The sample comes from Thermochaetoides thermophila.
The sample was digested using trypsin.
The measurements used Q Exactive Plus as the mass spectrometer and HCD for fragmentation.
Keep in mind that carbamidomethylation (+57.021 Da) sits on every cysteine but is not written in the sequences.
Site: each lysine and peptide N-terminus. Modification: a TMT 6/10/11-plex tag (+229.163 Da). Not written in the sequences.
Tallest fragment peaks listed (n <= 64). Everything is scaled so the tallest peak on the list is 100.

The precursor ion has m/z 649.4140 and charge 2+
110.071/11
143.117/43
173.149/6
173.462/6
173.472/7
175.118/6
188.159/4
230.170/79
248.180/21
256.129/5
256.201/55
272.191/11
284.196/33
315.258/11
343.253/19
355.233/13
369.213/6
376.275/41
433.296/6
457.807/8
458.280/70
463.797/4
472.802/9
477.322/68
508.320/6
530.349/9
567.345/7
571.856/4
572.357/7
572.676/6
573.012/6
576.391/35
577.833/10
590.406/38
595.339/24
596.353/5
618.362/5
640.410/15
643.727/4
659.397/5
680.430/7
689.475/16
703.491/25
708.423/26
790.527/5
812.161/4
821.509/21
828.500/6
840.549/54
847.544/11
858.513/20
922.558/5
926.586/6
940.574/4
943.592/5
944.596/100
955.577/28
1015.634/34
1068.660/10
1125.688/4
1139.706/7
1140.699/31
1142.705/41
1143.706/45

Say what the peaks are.
y1+ at 376.28, y2+ at 477.32, y3+ at 590.41, y4+ at 703.49, y5+ at 840.55, y6+ at 955.58, b1+ at 343.25, b2+ at 458.28, b3+ at 595.34, b4+ at 708.42, b5+ at 821.51, b6+ at 922.56, a1+ at 315.26, a3+ at 567.35, a4+ at 680.43, precursor-H2O++ at 640.41, H immonium at 110.07, whole tag at 230.17

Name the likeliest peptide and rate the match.
1) IDHLITK | 99%

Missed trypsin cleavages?
No missed cleavages.